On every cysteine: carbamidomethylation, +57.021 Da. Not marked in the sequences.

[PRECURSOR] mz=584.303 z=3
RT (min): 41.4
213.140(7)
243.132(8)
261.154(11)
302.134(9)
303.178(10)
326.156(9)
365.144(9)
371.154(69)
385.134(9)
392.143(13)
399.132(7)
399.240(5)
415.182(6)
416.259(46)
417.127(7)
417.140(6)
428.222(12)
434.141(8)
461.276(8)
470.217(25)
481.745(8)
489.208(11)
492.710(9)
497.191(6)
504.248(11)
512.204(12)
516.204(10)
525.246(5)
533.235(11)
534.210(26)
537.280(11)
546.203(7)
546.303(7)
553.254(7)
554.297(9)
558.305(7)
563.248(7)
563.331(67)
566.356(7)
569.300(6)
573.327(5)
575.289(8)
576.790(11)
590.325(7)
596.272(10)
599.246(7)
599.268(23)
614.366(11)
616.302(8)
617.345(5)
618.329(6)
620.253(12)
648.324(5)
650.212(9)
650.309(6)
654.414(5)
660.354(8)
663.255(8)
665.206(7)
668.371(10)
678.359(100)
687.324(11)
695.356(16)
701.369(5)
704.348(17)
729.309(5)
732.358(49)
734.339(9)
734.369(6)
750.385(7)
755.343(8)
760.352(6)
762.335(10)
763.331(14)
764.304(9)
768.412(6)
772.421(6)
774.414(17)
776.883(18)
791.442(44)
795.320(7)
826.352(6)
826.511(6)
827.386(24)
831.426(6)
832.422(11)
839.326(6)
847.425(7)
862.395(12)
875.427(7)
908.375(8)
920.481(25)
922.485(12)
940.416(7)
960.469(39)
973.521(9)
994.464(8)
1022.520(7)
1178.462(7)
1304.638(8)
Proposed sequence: VVYPSGEVEIDFLQR
Probability correct: 0.99
Theoretical neutral mass: 1749.8938 Da; Matched intensity: 43%; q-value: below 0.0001; Source protein: MviM-like NAD-dependent oxidoreductase (CCNA_02094, A0A0H3CB32); Residues: 226-240; Organism: Caulobacter vibrioides; Order taken from the database: P4-E7, Q14-R15
Peak labels:
  303.178 y2
  416.259 y3
  563.331 y4
  678.359 y5
  791.442 y6
  920.481 y7
  695.356 y12++
  776.883 y13++
  732.358 b7
  831.426 b8
  960.469 b9
  399.240 y3-NH3
  774.414 y6-NH3
  371.154 int. PSGE
  415.182 int. GEVE
  504.248 int. DFLQ
  599.268 int. PSGEVE

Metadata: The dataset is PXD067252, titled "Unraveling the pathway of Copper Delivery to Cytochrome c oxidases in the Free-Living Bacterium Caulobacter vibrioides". The sample was sourced from Caulobacter vibrioides NA1000. Sample conditions: strain: NA1000; material: whole cells. The peptides result from digestion with trypsin. Run on timsTOF Pro.